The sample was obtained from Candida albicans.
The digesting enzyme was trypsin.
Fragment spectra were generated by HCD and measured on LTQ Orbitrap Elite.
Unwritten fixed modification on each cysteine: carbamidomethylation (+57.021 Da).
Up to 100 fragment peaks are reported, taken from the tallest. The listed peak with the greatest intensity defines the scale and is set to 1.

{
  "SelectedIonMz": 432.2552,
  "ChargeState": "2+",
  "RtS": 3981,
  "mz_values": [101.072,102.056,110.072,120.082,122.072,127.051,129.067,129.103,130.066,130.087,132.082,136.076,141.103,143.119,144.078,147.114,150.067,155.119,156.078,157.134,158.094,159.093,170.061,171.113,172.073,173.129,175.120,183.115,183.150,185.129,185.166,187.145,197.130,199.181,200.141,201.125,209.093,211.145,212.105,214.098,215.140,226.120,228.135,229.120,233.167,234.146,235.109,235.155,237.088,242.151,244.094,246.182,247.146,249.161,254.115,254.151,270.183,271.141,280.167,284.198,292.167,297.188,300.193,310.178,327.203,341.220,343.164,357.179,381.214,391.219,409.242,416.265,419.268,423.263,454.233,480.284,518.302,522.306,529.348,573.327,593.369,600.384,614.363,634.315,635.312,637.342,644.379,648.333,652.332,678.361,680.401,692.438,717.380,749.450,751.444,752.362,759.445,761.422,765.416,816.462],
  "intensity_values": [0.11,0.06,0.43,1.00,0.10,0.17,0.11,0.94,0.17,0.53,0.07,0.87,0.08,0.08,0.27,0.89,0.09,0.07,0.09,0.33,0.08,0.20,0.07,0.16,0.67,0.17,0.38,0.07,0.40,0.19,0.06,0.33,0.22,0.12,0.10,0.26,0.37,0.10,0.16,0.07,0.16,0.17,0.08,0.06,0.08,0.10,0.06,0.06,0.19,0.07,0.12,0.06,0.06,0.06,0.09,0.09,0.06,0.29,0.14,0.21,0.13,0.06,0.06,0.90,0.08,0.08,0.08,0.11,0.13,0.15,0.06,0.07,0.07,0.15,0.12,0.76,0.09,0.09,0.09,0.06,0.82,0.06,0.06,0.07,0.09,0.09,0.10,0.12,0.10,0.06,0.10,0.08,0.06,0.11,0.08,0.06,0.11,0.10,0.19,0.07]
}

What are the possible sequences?
* NGVLGLYK (very high)

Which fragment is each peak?
129.103 y1-18, 130.087 y1-17, 136.076 imm(Y), 144.078 a2, 147.114 y1, 172.073 b2, 254.115 b3-17, 270.183 int(GVL), 271.141 b3, 284.198 int(LGL), 292.167 y2-18, 297.188 y5^2+, 310.178 y2, 327.203 int(GVLG), 423.263 y3, 480.284 y4, 593.369 y5, 692.438 y6

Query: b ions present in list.
b2 and b3.

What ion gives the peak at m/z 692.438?
The signal at m/z 692.438 corresponds to y6, namely the last 6 residues (VLGLYK), charge 1+.

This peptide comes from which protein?
Mitochondrial thiamine pyrophosphate carrier 1 (CAALFM_CR05480WA, A0A1D8PT04), residues 153 to 160.